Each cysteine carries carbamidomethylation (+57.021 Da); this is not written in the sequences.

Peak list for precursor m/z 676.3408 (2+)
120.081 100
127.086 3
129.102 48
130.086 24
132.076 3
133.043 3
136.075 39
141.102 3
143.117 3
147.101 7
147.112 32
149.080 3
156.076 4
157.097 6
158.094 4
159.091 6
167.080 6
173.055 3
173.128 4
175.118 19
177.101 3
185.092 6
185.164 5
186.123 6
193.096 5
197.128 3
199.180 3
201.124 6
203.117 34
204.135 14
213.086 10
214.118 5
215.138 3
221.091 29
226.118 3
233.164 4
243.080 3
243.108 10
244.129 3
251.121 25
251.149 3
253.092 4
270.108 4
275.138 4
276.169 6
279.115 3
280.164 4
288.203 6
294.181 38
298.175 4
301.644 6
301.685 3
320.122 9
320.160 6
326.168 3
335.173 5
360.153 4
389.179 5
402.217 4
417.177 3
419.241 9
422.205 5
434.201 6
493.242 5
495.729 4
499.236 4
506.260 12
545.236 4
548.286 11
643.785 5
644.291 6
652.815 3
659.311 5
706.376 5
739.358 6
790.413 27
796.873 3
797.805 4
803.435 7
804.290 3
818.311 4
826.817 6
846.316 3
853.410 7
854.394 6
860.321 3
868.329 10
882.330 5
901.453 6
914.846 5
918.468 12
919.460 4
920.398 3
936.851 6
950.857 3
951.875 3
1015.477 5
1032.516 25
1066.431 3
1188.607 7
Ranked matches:
  YGVNQLEEMLR - confident, 99%
Mods: none; Precursor error: +5.1 ppm; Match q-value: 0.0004; Precursor neutral mass: 1350.667 Da; Order not fixed by the main ion series: L6-E7
Fragment assignments: 175.118 -> y1, 288.203 -> y2, 419.241 -> y3, 548.286 -> y4, 790.413 -> y6, 918.468 -> y7, 1032.516 -> y8, 1188.607 -> y10, 221.091 -> b2, 320.160 -> b3, 434.201 -> b4, 158.094 -> y1-NH3, 402.217 -> y3-NH3, 659.311 -> y5-H2O, 901.453 -> y7-NH3, 1015.477 -> y8-NH3, 417.177 -> b4-NH3, 545.236 -> b5-NH3, 193.096 -> a2, 136.075 -> immonium Y

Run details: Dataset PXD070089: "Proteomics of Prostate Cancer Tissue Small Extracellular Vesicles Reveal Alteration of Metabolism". This sample is of Mus musculus origin. The study compares the proteome of small extracellular vesicles isolated from orthotopic prostate tumours in nude mice with those from normal prostate tissue, to find metabolic changes linked to prostate cancer. Tumours came from implanted luciferase-labelled prostate cancer cells, and tissues were harvested after four weeks. Experimental condition: material: prostate tissue small extracellular vesicles; extract: ultracentrifugation with iodixanol density cushion. For digestion, trypsin was used. Recorded with HCD fragmentation (instrument: Q Exactive HF).